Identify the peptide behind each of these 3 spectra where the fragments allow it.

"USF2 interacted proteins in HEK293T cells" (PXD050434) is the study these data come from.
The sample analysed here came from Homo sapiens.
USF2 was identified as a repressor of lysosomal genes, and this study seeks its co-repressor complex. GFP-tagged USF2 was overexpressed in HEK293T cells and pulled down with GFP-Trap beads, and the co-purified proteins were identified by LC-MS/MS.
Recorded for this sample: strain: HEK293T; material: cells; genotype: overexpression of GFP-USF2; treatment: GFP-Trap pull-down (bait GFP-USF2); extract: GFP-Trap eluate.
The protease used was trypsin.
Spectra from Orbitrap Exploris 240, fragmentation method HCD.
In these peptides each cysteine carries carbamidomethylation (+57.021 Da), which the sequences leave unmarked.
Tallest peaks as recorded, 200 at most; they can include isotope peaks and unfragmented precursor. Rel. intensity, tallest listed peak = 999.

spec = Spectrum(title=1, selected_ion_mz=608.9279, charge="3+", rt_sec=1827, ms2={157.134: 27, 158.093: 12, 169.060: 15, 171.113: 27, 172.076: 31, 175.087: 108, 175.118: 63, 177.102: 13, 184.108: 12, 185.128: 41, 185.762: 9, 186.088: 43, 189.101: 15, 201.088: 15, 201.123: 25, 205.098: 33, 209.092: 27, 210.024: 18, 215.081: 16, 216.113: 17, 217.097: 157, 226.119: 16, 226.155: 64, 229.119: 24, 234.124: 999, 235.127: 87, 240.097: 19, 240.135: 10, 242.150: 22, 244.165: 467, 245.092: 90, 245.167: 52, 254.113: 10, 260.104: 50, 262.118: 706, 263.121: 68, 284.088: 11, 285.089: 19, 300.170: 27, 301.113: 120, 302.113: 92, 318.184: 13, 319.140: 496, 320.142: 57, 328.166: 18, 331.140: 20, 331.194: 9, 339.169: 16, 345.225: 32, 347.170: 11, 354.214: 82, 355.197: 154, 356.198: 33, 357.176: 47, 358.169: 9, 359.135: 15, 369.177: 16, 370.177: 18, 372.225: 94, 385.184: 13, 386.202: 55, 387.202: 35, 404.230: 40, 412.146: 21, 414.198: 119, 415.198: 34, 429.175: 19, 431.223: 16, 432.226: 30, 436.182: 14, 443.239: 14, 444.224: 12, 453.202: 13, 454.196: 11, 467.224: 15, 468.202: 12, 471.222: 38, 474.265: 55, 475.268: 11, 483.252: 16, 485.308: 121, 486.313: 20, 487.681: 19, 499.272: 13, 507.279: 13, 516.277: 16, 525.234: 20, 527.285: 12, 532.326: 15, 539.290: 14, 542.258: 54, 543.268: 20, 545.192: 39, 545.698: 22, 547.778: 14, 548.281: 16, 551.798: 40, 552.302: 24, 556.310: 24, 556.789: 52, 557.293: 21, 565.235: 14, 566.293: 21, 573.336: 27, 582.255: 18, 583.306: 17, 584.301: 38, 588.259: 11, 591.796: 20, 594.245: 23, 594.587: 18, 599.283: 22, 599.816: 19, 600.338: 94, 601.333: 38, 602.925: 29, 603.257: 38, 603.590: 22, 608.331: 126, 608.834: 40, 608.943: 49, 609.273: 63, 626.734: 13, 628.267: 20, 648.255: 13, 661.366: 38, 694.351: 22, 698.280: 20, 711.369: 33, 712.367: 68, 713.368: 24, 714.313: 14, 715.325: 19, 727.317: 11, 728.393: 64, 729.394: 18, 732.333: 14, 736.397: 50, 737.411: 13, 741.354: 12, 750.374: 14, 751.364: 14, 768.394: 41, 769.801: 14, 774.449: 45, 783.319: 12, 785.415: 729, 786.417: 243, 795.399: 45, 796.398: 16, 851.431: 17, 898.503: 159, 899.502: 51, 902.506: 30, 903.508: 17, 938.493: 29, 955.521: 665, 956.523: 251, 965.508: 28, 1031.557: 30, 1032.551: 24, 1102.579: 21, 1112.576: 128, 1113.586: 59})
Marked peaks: y1 +R 175.118; y3 +GL 345.225; y4 +E 474.265; y5 +V 573.336; y6 +Y 736.397; y7 +D 851.431; y12^2 715.325; b8^2 487.681; b9^2 +D 545.192; b10^2 +Y 626.734; y1-17 158.093; y4-17^2 229.119; y5-17 556.310; y13-17^2 783.319; b2-17 226.119; prec-18^3 602.925; prec-17^3 603.257; y4 iso1 475.268; b9^2 iso1 545.698; prec-17^3 iso1 603.590
Suggested sequence: NKDQGTYEDYVEGLR, carrying a calcium ion in place of two protons (+37.947 Da) at an undetermined site 0.40

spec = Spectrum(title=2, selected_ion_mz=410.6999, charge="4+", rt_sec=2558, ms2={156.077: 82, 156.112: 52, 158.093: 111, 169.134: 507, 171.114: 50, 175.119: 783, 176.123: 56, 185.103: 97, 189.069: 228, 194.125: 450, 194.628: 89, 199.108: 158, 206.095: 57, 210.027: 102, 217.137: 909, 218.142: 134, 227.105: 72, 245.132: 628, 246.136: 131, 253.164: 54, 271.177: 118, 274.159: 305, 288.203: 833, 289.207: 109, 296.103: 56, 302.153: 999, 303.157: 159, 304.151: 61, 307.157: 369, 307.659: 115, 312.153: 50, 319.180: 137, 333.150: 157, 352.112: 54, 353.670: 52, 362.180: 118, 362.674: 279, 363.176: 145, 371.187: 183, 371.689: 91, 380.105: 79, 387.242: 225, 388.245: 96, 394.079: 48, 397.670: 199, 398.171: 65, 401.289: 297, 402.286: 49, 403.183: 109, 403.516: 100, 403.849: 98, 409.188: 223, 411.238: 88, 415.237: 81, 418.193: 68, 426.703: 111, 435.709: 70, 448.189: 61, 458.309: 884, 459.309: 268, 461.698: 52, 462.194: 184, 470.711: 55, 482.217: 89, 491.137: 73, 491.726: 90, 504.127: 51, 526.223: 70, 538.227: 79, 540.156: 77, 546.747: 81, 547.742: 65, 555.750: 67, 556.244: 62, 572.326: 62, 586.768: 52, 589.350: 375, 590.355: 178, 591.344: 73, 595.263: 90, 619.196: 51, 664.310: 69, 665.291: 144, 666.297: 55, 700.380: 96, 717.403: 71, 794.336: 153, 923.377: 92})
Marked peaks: y1 +R 175.119; y2 +L 288.203; y3 +L 401.289; y4 +G 458.309; y5 +M 589.350; y6 +Q 717.403; b2 +IM 245.132; b3 +G 302.153; b4 +I 415.237; b6 +PE(al) 665.291; b7 +E 794.336; b8 +E 923.377; y1-17 158.093; y2-17 271.177; y5-17 572.326; y6-17 700.380; y9-18^2 555.750; a2 217.137; a3 274.159; a4 387.242; GI internal 171.114; MG internal 189.069; PE(al)E internal 380.105; E(al)EEQ internal 540.156; y1 iso1 176.123; a2 iso1 218.142; b2 iso1 246.136; y2 iso1 289.207; b3 iso1 303.157; a4 iso1 388.245; y4 iso1 459.309; y5 iso1 590.355; b6 iso1 666.297
Suggested sequence: IMGIPEEEQMGLLR + an aluminium ion in place of three protons (+23.958 Da) (site open) 0.90

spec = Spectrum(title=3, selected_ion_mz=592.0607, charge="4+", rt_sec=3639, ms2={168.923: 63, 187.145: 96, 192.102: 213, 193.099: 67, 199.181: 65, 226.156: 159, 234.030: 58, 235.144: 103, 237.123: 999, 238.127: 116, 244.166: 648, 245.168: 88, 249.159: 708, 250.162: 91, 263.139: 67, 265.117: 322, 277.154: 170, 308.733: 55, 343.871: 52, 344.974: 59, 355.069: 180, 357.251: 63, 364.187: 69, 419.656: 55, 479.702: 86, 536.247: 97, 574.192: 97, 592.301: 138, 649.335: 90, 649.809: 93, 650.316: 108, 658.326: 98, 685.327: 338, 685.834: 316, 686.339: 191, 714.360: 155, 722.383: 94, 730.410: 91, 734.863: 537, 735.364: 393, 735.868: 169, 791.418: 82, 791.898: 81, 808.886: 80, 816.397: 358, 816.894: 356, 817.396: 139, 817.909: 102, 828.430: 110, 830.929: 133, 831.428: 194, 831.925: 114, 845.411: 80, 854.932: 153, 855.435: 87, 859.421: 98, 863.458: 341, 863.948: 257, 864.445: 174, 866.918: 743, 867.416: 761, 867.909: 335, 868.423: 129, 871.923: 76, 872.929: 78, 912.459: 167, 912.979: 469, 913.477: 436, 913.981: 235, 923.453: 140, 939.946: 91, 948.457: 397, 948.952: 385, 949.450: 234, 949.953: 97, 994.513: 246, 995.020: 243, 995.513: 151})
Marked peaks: y2 +PK 244.166; y3 +I 357.251; y12^2 714.360; y15^2 +ANI 863.458; y16^2 +V 912.979; y17^2 +Y 994.513; b2 +IY 277.154; y2-18 226.156; y15-17^2 854.932; a2 249.159; TYV internal 364.187; y2 iso1 245.168; a2 iso1 250.162; y15-17^2 iso1 855.435; y16^2 iso1 913.477; y16^2 iso2 913.981; y17^2 iso1 995.020; y17^2 iso2 995.513
Suggested sequence: IYTYVANILIAVNPYFDIPK, carrying a calcium ion in place of two protons (+37.947 Da) at an undetermined site 0.40